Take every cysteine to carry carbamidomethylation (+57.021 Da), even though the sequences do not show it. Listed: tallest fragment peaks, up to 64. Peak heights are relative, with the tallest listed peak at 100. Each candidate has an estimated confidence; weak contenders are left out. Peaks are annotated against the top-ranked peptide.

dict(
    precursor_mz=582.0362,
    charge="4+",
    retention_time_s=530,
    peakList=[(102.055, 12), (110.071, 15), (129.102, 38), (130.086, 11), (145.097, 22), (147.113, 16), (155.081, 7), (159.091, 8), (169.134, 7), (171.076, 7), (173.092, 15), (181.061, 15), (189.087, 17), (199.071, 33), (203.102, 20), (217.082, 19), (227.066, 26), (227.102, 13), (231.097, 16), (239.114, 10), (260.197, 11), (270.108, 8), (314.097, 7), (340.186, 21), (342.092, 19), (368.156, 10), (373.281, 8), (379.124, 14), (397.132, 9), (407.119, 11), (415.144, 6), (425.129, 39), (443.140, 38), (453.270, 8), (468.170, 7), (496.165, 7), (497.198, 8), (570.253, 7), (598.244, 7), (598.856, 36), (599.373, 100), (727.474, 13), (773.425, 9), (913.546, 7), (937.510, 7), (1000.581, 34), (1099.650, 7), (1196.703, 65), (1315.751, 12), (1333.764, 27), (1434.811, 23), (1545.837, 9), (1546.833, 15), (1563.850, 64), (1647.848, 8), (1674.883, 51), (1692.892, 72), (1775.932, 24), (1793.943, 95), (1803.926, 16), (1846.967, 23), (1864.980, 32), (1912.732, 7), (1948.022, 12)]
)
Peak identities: 147.113 is y1, 260.197 is y2, 373.281 is y3, 599.373 is y5, 727.474 is y6, 913.546 is y7, 1000.581 is y8, 1099.650 is y9, 1196.703 is y10, 598.856 is y10++, 1333.764 is y11, 1434.811 is y12, 1563.850 is y13, 1692.892 is y14, 1793.943 is y15, 1864.980 is y16, 129.102 is y1-H2O, 130.086 is y1-NH3, 1315.751 is y11-H2O, 1545.837 is y13-H2O, 1546.833 is y13-NH3, 773.425 is y13-H2O++, 1674.883 is y14-H2O, 1775.932 is y15-H2O, 1846.967 is y16-H2O, 1948.022 is y17-H2O, 227.066 is b2-H2O, 342.092 is b3-H2O, 443.140 is b4-H2O, 102.055 is a1, 217.082 is a2, 145.097 is int. TA-CO, 155.081 is int. TA-H2O, 173.092 is int. TA, 203.102 is int. TE-CO, 227.102 is int. PE, 231.097 is int. TE, 239.114 is int. TH, 340.186 is int. PEI, 368.156 is int. ETH, 453.270 is int. PEII, 497.198 is int. EETH, 110.071 is immonium H, 159.091 is immonium W
Candidate: EDDTATEETHPVSWKPEIIK (99%)
Share of listed intensity explained: 82% | Cleavages seen: 15 of 19 | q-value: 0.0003 | Stretches of unproven order: E1-T4, P16-E17

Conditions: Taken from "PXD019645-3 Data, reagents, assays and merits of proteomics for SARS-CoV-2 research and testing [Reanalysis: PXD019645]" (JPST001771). Sample details: material: cells. Digestion protease: trypsin. MS instrument: Orbitrap Fusion Lumos.